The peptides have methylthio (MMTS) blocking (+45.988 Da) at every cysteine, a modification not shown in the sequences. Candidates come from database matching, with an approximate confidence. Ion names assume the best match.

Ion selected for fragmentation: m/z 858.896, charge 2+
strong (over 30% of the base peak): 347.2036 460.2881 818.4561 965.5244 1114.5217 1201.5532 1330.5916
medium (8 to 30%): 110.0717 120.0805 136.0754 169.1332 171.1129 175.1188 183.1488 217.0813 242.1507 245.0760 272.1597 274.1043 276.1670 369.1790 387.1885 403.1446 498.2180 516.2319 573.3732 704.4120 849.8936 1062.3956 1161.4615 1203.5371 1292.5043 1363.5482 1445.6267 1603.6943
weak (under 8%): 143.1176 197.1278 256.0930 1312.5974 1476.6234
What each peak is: 120.0805 [immonium F], 143.1176 [a2+], 171.1129 [b2+], 175.1188 [y1+], 217.0813 [internal TD], 245.0760 [internal DE], 256.0930 [internal GTD-H2O], 272.1597 [b3+], 274.1043 [internal GTD], 276.1670 [y2+], 347.2036 [y3+], 369.1790 [b4-H2O+], 387.1885 [b4+], 403.1446 [internal GTDE], 460.2881 [y4+], 498.2180 [b5-H2O+], 516.2319 [b5+], 573.3732 [y5+], 704.4120 [y6+], 818.4561 [y7+], 849.8936 [precursor-H2O++], 965.5244 [y8+], 1114.5217 [y9+], 1201.5532 [y10+], 1312.5974 [y11-H2O+], 1330.5916 [y11+], 1445.6267 [y12+], 1603.6943 [y14+]
Assignment: LGTDESCFNMILATR
How sure: secure, 99%
PTMs: only the fixed ones; Formula: C71H117N19O24S3; Intensity explained: 86%; Backbone bonds with an ion: 14 of 14; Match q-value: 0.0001; Taxon: Rattus norvegicus; Residues whose order the peaks leave open: none

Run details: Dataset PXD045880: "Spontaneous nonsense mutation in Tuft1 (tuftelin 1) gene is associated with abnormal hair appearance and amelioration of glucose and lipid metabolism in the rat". Origin (species): Rattus norvegicus. Sample details: strain: BXH6 recombinant inbred; material: liver; genotype: Tuft1 nonsense mutant. The protease used was trypsin. Spectra from Orbitrap Exploris 480, fragmentation method HCD.